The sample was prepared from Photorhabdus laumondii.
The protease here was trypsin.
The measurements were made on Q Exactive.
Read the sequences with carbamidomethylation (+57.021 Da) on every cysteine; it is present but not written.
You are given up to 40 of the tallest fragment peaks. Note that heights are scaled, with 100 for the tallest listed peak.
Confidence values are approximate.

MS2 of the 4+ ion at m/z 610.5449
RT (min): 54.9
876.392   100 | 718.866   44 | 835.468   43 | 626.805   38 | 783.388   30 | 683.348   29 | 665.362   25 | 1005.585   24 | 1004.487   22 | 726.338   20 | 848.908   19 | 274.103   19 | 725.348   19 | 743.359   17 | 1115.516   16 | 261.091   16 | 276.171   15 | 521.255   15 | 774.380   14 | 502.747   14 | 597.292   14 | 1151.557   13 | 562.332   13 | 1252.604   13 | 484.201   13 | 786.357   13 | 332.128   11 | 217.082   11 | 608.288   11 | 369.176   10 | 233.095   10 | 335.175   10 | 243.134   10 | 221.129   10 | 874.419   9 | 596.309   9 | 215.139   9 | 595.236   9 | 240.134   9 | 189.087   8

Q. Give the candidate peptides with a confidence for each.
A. QKEDLEMEALTFKPEEWGMK - 99%

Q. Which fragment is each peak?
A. 215.139 internal LT, 233.095 internal EM-CO, 240.134 b2-NH3, 243.134 internal LE, 261.091 internal EM, 276.171 internal FK, 332.128 internal MEA, 335.175 y3, 369.176 b3-NH3, 484.201 b4-NH3, 502.747 y8^2, 521.255 y4, 596.309 b5-H2O, 597.292 b15^3, 626.805 y10^2, 683.348 y11^2, 718.866 y12^2, 725.348 b6-H2O, 726.338 b6-NH3, 743.359 b6, 774.380 y13-H2O^2, 783.388 y13^2, 848.908 y14^2, 876.392 y7, 1004.487 y8, 1151.557 y9, 1252.604 y10